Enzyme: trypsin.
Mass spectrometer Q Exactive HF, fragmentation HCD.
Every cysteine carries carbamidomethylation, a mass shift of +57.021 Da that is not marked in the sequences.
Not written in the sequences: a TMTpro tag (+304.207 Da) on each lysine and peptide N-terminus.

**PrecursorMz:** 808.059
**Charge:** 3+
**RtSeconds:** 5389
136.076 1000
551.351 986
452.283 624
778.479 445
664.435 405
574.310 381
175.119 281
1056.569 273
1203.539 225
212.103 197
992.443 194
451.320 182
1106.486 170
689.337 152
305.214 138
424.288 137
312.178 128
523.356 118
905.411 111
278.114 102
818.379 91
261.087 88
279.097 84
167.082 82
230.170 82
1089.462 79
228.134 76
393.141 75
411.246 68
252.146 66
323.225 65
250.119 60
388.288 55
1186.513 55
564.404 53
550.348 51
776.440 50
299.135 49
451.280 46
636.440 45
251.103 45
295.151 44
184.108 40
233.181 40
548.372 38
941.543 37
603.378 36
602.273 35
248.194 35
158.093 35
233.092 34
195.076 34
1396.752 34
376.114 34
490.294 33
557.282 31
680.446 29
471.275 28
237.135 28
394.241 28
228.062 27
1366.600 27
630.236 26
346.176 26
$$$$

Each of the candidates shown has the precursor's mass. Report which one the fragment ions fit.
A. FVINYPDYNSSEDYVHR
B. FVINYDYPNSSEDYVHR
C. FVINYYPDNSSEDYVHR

Answer: B, FVINYDYPNSSEDYVHR.

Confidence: almost certain
Peak labels:
m/z 136.076: Imm-Y
m/z 551.351: b2
m/z 452.283: b1
m/z 778.479: b4
m/z 664.435: b3
m/z 574.310: y4
m/z 175.119: y1
m/z 1056.569: b6
m/z 1203.539: y10
m/z 212.103: internal PN
m/z 992.443: y8
m/z 1106.486: y9
m/z 689.337: y5
m/z 305.214: cleaved tag
m/z 424.288: a1
m/z 312.178: y2
m/z 523.356: a2
m/z 905.411: y7
m/z 278.114: internal NY
m/z 818.379: y6
m/z 279.097: internal YD
m/z 1089.462: y9-NH3
m/z 228.134: internal IN
m/z 393.141: internal NYD
m/z 411.246: y3
m/z 250.119: internal NY-CO
m/z 1186.513: y10-NH3
m/z 299.135: internal PNS
m/z 636.440: a3
m/z 251.103: internal YD-CO
m/z 295.151: y2-NH3
m/z 184.108: internal PN-CO
m/z 941.543: b5
m/z 602.273: y10++
m/z 158.093: y1-NH3
m/z 557.282: y4-NH3
m/z 237.135: internal VH
m/z 1366.600: y11
m/z 630.236: internal PNSSED